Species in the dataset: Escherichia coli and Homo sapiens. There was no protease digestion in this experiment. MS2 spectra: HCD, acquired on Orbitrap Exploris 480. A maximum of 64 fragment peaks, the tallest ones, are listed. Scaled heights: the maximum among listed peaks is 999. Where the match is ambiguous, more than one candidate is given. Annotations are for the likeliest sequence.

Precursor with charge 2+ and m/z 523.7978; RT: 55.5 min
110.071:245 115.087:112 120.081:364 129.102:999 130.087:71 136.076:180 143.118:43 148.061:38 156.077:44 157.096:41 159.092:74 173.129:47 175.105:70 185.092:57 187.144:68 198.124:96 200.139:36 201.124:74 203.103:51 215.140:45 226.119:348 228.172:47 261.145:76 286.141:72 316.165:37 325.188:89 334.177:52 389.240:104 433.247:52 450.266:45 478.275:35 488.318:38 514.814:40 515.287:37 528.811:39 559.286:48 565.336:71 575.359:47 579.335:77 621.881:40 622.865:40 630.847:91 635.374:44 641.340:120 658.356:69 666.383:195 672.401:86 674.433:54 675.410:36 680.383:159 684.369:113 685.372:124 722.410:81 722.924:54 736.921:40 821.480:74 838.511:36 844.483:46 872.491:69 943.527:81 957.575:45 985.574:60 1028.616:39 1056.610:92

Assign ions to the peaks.
148.061 [y1], 261.145 [y2], 389.240 [y3], 635.374 [y5], 722.410 [y6], 821.480 [y7], 226.119 [b2], 325.188 [b3], 559.286 [b5], 658.356 [b6], 198.124 [a2], 515.287 [prec-NH3++], 316.165 [int(VSF-H2O)], 334.177 [int(VSF)], 433.247 [int(VSFV)], 120.081 [imm(F)]

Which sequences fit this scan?
PQVSFVKLE
Probability correct: 0.99

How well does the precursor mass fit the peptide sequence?
A theoretical m/z of 523.7977 puts the error at +0.2 ppm.

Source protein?
Glutaredoxin-3 (GLRX3, O76003, Homo sapiens), residues 61 to 69.